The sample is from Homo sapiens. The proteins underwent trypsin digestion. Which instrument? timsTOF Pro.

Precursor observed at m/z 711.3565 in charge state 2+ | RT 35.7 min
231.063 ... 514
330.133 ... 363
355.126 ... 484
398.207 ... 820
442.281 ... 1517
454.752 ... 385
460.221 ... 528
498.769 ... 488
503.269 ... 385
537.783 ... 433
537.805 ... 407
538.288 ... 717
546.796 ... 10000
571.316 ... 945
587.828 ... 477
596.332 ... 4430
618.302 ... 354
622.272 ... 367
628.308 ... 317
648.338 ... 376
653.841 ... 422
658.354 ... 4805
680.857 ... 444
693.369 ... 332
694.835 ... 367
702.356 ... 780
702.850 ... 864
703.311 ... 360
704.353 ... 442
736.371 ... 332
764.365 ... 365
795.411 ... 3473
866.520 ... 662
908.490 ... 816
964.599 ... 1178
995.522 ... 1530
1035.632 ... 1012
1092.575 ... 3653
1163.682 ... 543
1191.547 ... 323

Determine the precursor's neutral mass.
Evaluating 2 × (m/z − 1.00728) gives 1420.698 Da.

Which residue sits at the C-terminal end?
Residue: arginine (R).

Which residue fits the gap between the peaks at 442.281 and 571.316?
Between the peaks lies a gap of 129.035, matching glutamate (E), for which the residue mass is 129.043.

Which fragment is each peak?
mz,ion
442.281,y4
571.316,y5
658.354,y6
795.411,y7
398.207,y7++
908.490,y8
454.752,y8++
995.522,y9
1092.575,y10
546.796,y10++
596.332,y11++
653.841,y12++
231.063,b2
330.133,b3
764.365,b7
537.783,y10-H2O++
538.288,y10-NH3++
702.356,prec-H2O++
702.850,prec-NH3++

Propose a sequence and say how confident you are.
DDVPSLHSEPVAR (99%)

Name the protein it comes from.
Metabotropic glutamate receptor 5 (GRM5, P41594), residues 1037 to 1049.